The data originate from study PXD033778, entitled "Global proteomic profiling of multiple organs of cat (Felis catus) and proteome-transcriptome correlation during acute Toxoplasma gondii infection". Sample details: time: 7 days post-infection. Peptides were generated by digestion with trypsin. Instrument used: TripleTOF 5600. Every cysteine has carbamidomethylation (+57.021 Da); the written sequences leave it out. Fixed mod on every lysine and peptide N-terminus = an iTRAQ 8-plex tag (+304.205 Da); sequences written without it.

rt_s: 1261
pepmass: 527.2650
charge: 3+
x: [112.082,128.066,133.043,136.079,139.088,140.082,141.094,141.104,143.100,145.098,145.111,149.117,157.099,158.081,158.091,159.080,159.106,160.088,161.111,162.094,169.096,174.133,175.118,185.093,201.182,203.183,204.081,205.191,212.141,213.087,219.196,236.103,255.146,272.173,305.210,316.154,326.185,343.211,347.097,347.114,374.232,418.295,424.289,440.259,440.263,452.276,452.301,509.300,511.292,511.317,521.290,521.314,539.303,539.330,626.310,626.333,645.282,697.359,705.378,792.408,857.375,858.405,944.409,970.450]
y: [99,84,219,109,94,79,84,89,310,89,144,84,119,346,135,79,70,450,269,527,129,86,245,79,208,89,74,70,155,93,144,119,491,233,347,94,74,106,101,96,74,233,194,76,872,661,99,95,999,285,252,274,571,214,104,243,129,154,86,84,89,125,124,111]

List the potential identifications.
FSPSCADAPAPR
Reliability: very strong
Other candidates: none in contention

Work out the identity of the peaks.
133.04 (C(cam) immonium); 158.09 (y1-17); 169.10 (internal AP); 175.12 (y1); 185.09 (internal SP); 255.15 (y2-17); 272.17 (y2); 305.21 (intact tag); 326.19 (y3-17); 343.21 (y3); 347.10 (internal CAD); 424.29 (a1); 440.26 (y4); 452.28 (b1); 511.29 (y5); 511.32 (a2); 521.29 (b2-18); 539.30 (b2); 626.33 (y6); 697.36 (y7); 705.38 (b4-18); 857.38 (y8); 944.41 (y9)